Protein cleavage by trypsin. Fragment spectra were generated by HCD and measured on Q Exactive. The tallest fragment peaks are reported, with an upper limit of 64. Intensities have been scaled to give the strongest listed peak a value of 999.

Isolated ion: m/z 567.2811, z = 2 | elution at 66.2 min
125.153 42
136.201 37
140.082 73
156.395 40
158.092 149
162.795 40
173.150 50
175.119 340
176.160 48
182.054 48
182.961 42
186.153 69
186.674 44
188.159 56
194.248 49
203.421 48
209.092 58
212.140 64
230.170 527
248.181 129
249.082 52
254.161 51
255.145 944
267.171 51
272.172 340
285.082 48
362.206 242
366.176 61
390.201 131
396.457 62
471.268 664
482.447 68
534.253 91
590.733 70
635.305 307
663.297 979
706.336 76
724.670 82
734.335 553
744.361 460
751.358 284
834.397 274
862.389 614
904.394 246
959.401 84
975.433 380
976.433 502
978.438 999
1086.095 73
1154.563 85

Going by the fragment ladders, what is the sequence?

The 2+ precursor ion, m/z 567.2811, has neutral mass 1132.548 Da.

y ladder (C-terminus first), start = water + proton (19.018):
y1 175.119: +156.101 = R
y2 272.172: +97.053 = P
y4 471.268: +199.096 = maybe A + Q; order not shown
y? 744.361: +273.093 = maybe S + W; order not shown
Remaining mass between the last y ion and MH+: 389.19 = C(+57.02) with the terminal +229.16

The b ions, taken from the N-terminus, build up from a proton (1.007):
b1 390.201: +389.194 = C(+57.02) with the terminal +229.16
b3 534.253: +144.052 = maybe G + S; order not shown
b4 663.297: +129.044 = E
b5 734.335: +71.038 = A
b6 862.389: +128.054 = Q
Interval from the last b ion to the full peptide (MH+ less H2O): 253.16 = maybe P + R; order not shown

Result: (+229.16)-C(+57.02)<144.052>EAQPR, incomplete where a mass is shown.

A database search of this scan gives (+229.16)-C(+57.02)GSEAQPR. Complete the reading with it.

Gap 144.052 -> GS (144.053)
Peptide mass: 1132.550 Da (calculated).

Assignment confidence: 0.99
Explained peaks: 158.092: y1-NH3; 175.119: y1; 230.170: intact tag; 254.161: y2-H2O; 255.145: y2-NH3; 272.172: y2; 362.206: a1; 390.201: b1; 471.268: y4; 534.253: b3; 635.305: a4; 663.297: b4; 706.336: a5; 734.335: b5; 744.361: y7; 834.397: a6; 862.389: b6